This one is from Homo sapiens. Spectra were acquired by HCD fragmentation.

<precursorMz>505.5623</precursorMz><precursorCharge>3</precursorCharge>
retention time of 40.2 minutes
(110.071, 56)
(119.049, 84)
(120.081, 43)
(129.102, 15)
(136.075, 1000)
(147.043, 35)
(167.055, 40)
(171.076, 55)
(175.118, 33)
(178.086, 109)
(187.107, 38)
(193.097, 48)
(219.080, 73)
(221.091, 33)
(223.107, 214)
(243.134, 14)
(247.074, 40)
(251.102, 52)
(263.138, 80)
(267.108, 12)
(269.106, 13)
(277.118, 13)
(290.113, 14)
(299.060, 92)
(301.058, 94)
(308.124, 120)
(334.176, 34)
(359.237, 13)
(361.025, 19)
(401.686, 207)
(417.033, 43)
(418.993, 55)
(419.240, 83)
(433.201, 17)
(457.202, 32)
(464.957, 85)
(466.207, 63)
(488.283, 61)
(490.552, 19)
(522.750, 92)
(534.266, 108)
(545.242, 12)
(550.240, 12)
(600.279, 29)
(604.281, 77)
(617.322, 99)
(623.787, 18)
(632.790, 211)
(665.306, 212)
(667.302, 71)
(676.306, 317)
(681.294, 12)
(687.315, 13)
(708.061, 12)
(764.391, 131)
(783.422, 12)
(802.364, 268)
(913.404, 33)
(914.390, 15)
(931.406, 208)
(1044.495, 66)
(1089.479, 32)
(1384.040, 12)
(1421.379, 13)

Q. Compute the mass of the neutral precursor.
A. Neutral mass = 3 × (m/z − 1.00728) = 1513.665 Da.

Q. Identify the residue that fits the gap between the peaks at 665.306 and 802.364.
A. Spacing 137.058 -> histidine (H), residue mass 137.059.

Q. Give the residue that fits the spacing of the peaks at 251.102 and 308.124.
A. The distance between the peaks is 57.022, which fits the residue mass of glycine (G), 57.021.

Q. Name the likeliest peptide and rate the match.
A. YSGYLEHMDRPF - 0.99

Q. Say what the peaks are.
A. imm. Y 136.075; y11++ 676.306; y6 802.364; a2 223.107; y5 665.306; y10++ 632.790; y7 931.406; y6++ 401.686; b3 308.124; y4 534.266; y8++ 522.750; y3 419.240; y2 263.138; y9++ 604.281; int MD-CO 219.080; y11-H2O++ 667.302; y8 1044.495; y7++ 466.207; imm. H 110.071; b2 251.102; int GY-CO 193.097; imm. F 120.081; int MD 247.074; int GYL 334.176; int GY 221.091; y7-H2O 913.404; y7-H2O++ 457.202; y10-H2O++ 623.787; int LE 243.134; b3-H2O 290.113; int HM 269.106; int EH 267.108

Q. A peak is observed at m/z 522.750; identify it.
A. That peak, m/z 522.750, is y8++: the last 8 residues (LEHMDRPF), charge 2+.

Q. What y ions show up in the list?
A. y2, y3, y4, y5, y6, y7, y8, y9, y10 and y11.